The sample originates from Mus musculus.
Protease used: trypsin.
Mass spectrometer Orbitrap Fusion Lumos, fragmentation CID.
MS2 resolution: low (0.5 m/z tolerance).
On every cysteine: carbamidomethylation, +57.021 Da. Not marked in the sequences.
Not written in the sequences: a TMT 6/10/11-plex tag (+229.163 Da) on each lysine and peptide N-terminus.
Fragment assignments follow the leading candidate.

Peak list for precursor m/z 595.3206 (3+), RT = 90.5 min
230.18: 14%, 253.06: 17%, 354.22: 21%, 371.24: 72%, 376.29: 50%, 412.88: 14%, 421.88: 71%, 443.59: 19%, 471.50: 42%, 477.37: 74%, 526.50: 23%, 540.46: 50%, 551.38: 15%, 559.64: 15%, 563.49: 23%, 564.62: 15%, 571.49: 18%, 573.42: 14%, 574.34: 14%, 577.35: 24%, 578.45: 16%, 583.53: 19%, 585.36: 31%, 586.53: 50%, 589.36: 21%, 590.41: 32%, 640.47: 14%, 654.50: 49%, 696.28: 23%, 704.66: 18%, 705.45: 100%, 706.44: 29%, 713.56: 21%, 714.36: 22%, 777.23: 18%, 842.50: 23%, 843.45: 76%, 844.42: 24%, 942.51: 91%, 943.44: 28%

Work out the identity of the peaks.
705.45 [y4]; 942.51 [b6]; 843.45 [b5]; 477.37 [y2]; 421.88 [y5++]; 540.46 [b7++]; 376.29 [y1]; 654.50 [b9++]; 471.50 [y6++]; 590.41 [y3]; 585.36 [b3]; 706.44 [y4 isotope]; 943.44 [b6 isotope]; 844.42 [b5 isotope]; 842.50 [y5]; 714.36 [b4]; 713.56 [y10++]; 443.59 [y9+++]; 412.88 [y5-H2O++]; 573.42 [y3-NH3]

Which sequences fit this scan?
EPEEEVHDLTK
Certainty: very high
Other possibilities: nothing close

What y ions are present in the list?
y1, y2, y3, y4, y5, y6, y9 and y10.

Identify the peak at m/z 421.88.
The peak at m/z 421.88 is assigned to y5++, which represents the last 5 residues (HDLTK), charge 2+.